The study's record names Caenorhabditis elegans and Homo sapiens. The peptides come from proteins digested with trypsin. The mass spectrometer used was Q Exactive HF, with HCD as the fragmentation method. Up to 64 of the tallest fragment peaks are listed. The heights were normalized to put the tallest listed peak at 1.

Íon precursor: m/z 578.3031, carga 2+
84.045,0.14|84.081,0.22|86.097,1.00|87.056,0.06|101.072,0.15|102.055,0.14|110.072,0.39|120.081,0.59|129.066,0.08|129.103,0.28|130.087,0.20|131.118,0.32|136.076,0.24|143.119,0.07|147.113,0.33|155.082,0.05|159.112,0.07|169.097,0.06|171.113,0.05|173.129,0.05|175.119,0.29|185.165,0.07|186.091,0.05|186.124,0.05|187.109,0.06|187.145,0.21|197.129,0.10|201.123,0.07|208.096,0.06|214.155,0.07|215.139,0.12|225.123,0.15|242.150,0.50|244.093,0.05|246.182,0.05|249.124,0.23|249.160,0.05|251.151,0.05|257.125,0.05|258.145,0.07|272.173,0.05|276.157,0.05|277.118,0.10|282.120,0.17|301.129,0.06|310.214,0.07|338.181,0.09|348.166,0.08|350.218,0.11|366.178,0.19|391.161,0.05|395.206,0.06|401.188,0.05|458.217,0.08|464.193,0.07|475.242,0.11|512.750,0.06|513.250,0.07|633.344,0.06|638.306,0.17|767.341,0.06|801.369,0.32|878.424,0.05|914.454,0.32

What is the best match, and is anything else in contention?
LQIYYHYR (confidence 0.99)

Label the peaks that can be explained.
175.119 is y1; 338.181 is y2; 475.242 is y3; 638.306 is y4; 801.369 is y5; 401.188 is y5(2+); 914.454 is y6; 242.150 is b2; 458.217 is y3-NH3; 513.250 is y7-NH3(2+); 225.123 is b2-NH3; 214.155 is a2; 301.129 is internal YH; 464.193 is internal YYH; 84.045 is Imm-Q-NH3; 86.097 is Imm-L/I; 101.072 is Imm-Q; 110.072 is Imm-H; 136.076 is Imm-Y

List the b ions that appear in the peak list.
b2.

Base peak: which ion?
You are looking at Imm-L/I at m/z 86.097, which corresponds to the immonium ion of leucine or isoleucine.

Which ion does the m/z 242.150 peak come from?
The m/z 242.150 peak is b2, meaning the first 2 residues (LQ), charge 1+.